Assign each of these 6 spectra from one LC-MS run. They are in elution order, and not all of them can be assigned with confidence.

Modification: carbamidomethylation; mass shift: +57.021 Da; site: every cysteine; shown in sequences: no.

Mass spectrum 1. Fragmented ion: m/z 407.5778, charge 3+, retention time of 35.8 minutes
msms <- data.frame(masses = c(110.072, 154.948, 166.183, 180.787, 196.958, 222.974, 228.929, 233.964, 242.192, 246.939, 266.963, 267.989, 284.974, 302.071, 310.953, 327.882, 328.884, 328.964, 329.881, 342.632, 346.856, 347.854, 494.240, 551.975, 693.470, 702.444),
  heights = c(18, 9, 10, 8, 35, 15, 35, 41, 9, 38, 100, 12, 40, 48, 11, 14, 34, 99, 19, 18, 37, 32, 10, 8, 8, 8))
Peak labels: none made
Best match: no peptide assigned

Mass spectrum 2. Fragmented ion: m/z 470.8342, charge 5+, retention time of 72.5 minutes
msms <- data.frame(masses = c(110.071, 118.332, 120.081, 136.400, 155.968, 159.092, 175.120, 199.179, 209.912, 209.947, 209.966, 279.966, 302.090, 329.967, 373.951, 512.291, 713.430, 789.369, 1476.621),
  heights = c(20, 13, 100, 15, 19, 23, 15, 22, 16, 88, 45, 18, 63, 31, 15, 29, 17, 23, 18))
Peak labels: none made
Best match: no reliable match

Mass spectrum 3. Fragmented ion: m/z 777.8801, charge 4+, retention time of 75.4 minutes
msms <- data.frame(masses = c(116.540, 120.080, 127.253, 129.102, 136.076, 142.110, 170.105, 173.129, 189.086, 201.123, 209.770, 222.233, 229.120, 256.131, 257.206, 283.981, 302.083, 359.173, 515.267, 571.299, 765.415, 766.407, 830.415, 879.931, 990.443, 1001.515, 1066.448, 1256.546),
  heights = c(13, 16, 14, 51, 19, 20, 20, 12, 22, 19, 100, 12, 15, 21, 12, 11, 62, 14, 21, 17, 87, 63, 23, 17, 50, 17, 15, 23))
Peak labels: none made
Best match: unidentified

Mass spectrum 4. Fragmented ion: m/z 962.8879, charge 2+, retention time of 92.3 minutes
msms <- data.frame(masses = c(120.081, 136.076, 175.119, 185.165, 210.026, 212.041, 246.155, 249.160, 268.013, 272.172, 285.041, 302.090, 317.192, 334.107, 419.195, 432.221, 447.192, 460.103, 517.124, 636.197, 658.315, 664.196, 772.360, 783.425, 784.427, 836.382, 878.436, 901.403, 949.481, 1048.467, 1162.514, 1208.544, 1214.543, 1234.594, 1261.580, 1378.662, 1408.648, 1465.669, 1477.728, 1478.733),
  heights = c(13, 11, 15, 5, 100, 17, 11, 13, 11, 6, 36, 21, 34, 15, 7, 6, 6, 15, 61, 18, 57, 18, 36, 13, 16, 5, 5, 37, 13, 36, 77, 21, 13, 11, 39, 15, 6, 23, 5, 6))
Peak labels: none made
Best match: unknown

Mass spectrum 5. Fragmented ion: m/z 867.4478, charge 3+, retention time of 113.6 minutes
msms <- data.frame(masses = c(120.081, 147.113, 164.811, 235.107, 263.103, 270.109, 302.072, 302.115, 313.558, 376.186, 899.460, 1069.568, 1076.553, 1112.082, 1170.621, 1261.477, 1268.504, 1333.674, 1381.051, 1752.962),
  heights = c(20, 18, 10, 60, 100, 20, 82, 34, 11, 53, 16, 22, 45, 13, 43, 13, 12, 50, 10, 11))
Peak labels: none made
Best match: no peptide assigned

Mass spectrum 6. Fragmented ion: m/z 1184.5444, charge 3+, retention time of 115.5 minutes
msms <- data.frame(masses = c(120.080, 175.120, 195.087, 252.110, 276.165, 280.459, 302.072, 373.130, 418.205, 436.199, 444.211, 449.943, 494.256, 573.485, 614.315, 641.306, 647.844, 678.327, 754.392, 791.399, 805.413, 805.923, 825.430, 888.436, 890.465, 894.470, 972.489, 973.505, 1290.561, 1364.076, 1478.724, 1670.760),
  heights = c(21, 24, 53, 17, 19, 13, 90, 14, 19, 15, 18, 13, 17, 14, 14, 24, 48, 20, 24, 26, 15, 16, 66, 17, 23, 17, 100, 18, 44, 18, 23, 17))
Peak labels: none made
Best match: unidentified

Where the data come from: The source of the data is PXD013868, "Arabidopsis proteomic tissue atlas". The origin of the sample is Arabidopsis thaliana. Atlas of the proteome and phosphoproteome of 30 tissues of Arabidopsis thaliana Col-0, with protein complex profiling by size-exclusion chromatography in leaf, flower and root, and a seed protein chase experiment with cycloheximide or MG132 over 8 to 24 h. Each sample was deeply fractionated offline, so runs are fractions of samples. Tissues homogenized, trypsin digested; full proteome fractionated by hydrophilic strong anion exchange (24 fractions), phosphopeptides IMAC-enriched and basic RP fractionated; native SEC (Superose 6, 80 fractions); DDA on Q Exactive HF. Conditions of this sample: strain: Columbia-0; genotype: wild type. The enzyme used for digestion was trypsin. The instrument was Q Exactive HF, and the fragmentation method was HCD.